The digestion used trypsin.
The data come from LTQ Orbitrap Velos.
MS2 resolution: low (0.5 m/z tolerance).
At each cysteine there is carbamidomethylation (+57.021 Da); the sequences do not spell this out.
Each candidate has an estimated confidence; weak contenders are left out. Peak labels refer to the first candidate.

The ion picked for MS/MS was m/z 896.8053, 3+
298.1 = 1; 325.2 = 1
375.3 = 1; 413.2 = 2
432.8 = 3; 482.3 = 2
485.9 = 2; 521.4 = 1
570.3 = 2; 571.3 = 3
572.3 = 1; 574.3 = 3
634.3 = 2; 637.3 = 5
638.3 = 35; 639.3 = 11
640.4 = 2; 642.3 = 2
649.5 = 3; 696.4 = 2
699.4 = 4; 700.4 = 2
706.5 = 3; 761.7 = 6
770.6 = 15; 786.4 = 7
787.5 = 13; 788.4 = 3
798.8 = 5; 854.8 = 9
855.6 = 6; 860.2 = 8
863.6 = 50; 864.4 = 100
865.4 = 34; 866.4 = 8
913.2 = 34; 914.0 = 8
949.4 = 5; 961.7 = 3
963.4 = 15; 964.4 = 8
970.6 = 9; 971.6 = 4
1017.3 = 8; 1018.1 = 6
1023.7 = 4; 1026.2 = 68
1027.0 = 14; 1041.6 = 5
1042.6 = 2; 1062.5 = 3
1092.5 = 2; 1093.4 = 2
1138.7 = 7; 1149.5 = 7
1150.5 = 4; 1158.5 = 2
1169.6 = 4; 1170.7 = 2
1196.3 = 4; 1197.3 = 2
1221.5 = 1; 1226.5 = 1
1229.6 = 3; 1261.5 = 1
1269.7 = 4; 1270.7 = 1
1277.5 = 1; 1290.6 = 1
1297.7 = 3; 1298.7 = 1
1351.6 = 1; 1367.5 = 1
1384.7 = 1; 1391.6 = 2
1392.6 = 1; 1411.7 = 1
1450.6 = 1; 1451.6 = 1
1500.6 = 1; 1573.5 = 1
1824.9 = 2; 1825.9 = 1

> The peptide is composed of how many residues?
Residues: 24.

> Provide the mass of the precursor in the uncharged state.
It comes to 2687.394 Da, via (m/z − 1.00728) × 3.

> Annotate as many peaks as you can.
mz,ion
432.8,y7++
638.3,y5
639.3,y5 iso1
649.5,b12++
696.4,y12++
699.4,b6
700.4,b6 iso1
706.5,b13++
770.6,b14++
798.8,b15++
854.8,b16-H2O++ or b16-NH3++
863.6,b16++
864.4,y7
865.4,y7 iso1
913.2,b17++
961.7,b18++
963.4,y8
964.4,y8 iso1
970.6,b9
971.6,b9 iso1
1017.3,b19-H2O++ or b19-NH3++
1023.7,b10-H2O
1026.2,b19++
1041.6,b10
1042.6,b10 iso1
1092.5,y9
1093.4,y9 iso1
1138.7,b21++
1149.5,y10
1150.5,y10 iso1
1169.6,b11
1170.7,b11 iso1
1196.3,b22++
1229.6,y22-H2O++
1297.7,b12
1298.7,b12 iso1
1391.6,y12
1392.6,y12 iso1

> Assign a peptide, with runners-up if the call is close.
1. VLR(+6.02)PQVTAVAQQNQGEVPEPQDM(+15.99)K(+4.03) [firm]